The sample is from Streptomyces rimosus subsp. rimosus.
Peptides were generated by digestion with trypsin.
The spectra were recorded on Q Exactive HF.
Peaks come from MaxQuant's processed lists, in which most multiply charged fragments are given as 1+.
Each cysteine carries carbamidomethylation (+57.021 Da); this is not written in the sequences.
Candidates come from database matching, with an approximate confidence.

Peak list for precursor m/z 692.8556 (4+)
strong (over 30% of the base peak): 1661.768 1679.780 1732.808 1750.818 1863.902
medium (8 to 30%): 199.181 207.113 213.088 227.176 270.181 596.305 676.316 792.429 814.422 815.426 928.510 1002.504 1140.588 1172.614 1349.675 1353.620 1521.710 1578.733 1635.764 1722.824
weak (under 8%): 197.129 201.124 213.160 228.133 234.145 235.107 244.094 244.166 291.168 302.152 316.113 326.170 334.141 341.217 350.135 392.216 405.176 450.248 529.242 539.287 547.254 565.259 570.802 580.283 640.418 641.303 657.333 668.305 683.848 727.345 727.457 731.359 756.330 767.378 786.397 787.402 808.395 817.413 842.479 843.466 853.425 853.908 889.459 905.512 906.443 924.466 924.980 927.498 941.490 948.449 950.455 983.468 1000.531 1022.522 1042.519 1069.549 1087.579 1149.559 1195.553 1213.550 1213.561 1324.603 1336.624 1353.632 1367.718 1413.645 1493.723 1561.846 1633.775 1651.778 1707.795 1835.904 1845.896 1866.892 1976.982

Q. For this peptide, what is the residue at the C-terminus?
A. Lysine, symbol K.

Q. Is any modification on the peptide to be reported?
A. No reportable modification.

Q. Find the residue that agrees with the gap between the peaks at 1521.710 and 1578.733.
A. Measured gap 57.023 versus residue mass 57.021: a match to glycine (G).

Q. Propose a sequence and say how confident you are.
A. GEFAVHDARPDGTPAGTALLVPGFTGSK
Confidence: firm

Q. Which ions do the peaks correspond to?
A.
1750.818 b18
1661.768 b17-H2O
1732.808 b18-H2O
1679.780 b17
1863.902 b19
792.429 y8
1578.733 b16
1353.620 b13
1521.710 b15
596.305 y6
213.088 internal-PD
1722.824 a18
199.181 internal-LL-CO
227.176 internal-LL
392.216 y4
1835.904 a19
405.176 b4
1976.982 b20
1845.896 b19-H2O
905.512 y9
983.468 b9
213.160 internal-LV
539.287 y5
756.330 b7
302.152 internal-PGF
641.303 b6
334.141 b3
1493.723 a15
547.254 internal-PGFTGS
1195.553 b11
197.129 internal-VP
291.168 y3
234.145 y2
668.305 b13-H2O^2+
1651.778 a17

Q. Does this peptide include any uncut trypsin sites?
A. The peptide contains none.

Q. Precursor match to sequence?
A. Referenced to the computed m/z of 692.8555, the error is +0.1 ppm.